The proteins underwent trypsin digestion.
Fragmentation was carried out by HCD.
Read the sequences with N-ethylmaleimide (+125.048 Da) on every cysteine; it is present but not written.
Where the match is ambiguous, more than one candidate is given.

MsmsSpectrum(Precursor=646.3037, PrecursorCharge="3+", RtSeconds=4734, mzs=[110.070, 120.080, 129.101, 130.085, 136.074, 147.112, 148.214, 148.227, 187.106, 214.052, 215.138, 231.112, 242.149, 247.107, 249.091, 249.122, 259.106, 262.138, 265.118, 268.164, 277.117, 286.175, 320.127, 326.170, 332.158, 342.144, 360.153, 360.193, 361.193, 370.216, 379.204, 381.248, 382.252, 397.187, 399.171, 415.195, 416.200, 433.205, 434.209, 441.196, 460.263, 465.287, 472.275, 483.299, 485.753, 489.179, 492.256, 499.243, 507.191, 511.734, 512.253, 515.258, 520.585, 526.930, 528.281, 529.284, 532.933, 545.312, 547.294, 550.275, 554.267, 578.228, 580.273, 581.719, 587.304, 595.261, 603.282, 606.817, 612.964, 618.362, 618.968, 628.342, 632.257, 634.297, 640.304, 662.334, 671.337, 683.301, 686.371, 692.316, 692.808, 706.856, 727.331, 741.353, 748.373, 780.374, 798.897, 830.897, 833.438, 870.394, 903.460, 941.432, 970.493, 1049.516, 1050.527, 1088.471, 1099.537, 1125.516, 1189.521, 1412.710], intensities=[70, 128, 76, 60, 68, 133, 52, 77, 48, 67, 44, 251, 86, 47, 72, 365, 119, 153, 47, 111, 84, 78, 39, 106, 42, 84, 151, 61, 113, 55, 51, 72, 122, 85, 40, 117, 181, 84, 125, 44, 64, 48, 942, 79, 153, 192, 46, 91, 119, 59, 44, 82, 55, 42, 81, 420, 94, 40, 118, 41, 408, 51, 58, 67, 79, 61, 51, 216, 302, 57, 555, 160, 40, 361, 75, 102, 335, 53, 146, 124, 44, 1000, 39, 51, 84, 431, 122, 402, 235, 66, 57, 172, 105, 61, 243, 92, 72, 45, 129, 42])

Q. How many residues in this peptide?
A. Its length is 16 residues.

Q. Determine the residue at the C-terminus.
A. Lysine, symbol K.

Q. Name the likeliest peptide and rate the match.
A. EFTM(+15.99)AEIEHFVDPLDK
P(correct): 99%
Close rivals: none in contention

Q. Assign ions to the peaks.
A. 706.856 -> y12²⁺; 472.275 -> y4; 780.374 -> y13²⁺; 554.267 -> y14³⁺; 830.897 -> y14²⁺; 249.122 -> a2; 671.337 -> y11²⁺; 833.438 -> y7; 606.817 -> y10²⁺; 485.753 -> y8²⁺; 262.138 -> y2; 360.153 -> b3-H2O; 686.371 -> y6; 147.112 -> y1; 120.080 -> immonium F; 798.897 -> y14-CH4SO²⁺; 507.191 -> b4-H2O; 259.106 -> b2-H2O; 326.170 -> int. DPL; 970.493 -> y8; 662.334 -> y11-H2O²⁺; 748.373 -> y13-CH4SO²⁺; 277.117 -> b2; 587.304 -> y5; 129.101 -> y1-H2O; 640.304 -> p-H2O³⁺; 1099.537 -> y9; 249.091 -> int. TM(+15.99); 110.070 -> immonium H; 130.085 -> y1-NH3; 520.585 -> y13³⁺; 578.228 -> b5-H2O; 441.196 -> int. DPLD; 1412.710 -> y12; 550.275 -> y9²⁺; 320.127 -> int. TM(+15.99)A